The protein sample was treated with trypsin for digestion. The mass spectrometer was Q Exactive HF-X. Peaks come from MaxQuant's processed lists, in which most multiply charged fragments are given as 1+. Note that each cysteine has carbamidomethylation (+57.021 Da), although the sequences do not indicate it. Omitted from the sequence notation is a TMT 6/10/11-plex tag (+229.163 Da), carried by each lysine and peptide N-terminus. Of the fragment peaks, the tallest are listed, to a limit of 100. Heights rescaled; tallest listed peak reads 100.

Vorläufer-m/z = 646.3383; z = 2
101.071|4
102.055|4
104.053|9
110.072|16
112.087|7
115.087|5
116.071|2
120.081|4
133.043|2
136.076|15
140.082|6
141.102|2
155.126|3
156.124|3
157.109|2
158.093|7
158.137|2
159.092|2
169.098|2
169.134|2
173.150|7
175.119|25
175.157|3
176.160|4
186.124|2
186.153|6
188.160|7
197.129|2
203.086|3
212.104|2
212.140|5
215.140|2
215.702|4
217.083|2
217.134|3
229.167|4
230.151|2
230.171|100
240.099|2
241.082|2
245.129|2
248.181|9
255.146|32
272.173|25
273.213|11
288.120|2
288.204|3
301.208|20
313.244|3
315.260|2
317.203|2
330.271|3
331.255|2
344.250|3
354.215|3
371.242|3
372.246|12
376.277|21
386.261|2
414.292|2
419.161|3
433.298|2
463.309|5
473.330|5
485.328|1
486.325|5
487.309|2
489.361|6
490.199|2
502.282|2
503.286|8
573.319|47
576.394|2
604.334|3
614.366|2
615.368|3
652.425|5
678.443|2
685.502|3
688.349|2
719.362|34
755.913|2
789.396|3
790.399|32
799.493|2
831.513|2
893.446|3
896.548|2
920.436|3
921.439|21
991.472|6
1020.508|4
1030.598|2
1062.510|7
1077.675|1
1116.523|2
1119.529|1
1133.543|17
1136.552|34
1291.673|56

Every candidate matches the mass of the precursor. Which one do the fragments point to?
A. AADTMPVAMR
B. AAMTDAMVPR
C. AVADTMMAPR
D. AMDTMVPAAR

Select B (AAMTDAMVPR).

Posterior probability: 99%
Explained peaks:
230.171  cleaved tag
1291.673  prec
573.319  y5
719.362  b5
255.146  y2-NH3
790.399  b6
175.119  y1
272.173  y2
921.439  b7
301.208  b1
372.246  b2
273.213  a1
104.053  immonium M
503.286  b3
158.093  y1-NH3
112.087  immonium R-NH3
991.472  y9
1020.508  b8
344.250  a2
893.446  a7
604.334  b4
419.161  internal AMTD
789.396  y7
371.242  y3
354.215  y3-NH3
920.436  y8
688.349  y6
502.282  y4
288.120  internal TDA
157.109  y1-H2O